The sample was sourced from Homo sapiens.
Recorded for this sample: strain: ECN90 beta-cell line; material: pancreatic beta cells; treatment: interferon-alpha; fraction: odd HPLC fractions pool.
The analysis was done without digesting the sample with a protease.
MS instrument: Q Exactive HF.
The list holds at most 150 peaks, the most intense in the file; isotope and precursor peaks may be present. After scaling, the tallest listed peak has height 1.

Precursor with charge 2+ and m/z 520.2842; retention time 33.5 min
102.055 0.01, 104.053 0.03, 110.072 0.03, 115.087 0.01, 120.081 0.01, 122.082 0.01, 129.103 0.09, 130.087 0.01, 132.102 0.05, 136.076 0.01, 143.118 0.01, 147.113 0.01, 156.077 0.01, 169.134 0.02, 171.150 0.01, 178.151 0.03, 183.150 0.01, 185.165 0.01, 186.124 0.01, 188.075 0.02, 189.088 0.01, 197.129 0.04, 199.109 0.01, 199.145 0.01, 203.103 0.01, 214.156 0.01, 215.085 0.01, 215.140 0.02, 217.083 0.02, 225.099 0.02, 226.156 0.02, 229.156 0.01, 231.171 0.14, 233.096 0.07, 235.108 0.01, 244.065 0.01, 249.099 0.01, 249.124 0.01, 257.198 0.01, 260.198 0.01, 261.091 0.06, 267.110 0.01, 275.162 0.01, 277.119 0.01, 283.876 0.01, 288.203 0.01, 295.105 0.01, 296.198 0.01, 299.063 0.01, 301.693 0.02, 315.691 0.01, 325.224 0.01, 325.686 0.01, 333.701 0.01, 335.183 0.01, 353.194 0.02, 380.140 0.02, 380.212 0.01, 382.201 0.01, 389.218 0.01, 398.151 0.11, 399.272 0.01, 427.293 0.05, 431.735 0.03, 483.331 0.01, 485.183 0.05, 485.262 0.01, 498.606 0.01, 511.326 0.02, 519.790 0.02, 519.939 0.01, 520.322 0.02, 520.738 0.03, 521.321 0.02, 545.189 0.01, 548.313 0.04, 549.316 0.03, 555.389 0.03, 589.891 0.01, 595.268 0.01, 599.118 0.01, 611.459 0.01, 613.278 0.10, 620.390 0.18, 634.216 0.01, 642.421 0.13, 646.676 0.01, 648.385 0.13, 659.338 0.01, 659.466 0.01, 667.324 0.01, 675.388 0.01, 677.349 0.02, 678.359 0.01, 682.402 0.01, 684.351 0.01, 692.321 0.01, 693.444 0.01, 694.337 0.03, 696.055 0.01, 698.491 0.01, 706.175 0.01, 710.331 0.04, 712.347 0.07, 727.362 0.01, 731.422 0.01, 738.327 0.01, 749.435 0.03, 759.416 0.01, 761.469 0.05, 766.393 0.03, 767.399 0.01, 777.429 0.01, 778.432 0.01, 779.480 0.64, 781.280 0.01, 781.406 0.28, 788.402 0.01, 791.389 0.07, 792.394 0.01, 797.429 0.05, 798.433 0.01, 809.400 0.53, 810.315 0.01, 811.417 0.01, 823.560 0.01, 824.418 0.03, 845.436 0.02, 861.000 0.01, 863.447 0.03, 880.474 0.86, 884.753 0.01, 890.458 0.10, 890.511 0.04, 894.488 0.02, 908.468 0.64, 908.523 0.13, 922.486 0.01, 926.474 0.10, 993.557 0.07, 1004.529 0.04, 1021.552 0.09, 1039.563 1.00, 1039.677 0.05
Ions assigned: 102.055 = immonium E; 104.053 = immonium M; 110.072 = immonium H; 132.102 = y1; 169.134 = internal PV-CO; 171.150 = internal VV-CO; 197.129 = internal PV; 199.145 = internal VV; 225.099 = internal HS; 226.156 = internal KP; 231.171 = y2; 233.096 = a2; 249.099 = internal EH-H2O; 261.091 = b2; 267.110 = internal EH; 296.198 = internal PVV; 325.224 = internal KPV; 335.183 = internal HSK-H2O; 353.194 = internal HSK; 380.140 = b3-H2O; 398.151 = b3; 427.293 = y4; 485.183 = b4; 555.389 = y5; 595.268 = b5-H2O; 613.278 = b5; 642.421 = y6; 692.321 = b6-H2O; 710.331 = b6; 761.469 = y7-H2O; 779.480 = y7; 781.406 = a7; 791.389 = b7-H2O; 792.394 = b7-H2O iso1; 809.400 = b7; 880.474 = a8; 890.458 = b8-H2O; 890.511 = y8-H2O; 908.468 = b8; 908.523 = y8; 1039.563 = parent
Peptide: MEHSKPVVL [confident, 99%]
Elemental formula: C46H78N12O13S | Calculated mass: 1038.5532 Da | Error: +0.6 ppm | Matched intensity: 75% | Backbone bonds with an ion: 8 of 8 | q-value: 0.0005 | Residues the ladder does not order: none